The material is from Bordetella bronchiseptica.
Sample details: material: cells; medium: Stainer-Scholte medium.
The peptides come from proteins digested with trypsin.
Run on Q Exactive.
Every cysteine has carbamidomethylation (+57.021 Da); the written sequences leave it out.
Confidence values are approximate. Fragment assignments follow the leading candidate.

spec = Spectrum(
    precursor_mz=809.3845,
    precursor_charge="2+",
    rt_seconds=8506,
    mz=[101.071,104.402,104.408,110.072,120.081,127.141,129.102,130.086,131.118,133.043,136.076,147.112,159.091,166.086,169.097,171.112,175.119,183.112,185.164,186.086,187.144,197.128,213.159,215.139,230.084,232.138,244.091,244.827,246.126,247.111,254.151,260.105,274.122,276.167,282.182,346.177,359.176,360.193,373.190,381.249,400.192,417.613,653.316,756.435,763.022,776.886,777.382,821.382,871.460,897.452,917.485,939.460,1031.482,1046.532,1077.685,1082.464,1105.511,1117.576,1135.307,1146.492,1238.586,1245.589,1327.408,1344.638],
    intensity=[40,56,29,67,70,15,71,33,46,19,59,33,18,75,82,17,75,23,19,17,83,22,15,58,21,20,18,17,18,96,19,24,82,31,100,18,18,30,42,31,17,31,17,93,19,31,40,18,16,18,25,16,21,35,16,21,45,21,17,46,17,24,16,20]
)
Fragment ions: {"175.119": "y1 +R", "756.435": "y7", "871.460": "y8 +D", "1031.482": "y9 +C", "1245.589": "y11 +VD", "274.122": "b2 +IC", "373.190": "b3 +V", "246.126": "a2", "101.071": "Imm-Q", "133.043": "Imm-C(cam)"}
Plausible peptides:
* ICVVDCDPATQIAR, probability 0.90
Modified residues: only the fixed ones
Formula: C66H112N20O23S2
Mass error: -6.6 ppm
Matched intensity: 19%
Backbone bonds with an ion: 6 of 13
Measured neutral mass: 1616.754 Da
Order not shown by the fragments: I1-C2, V4-D5, P8-A13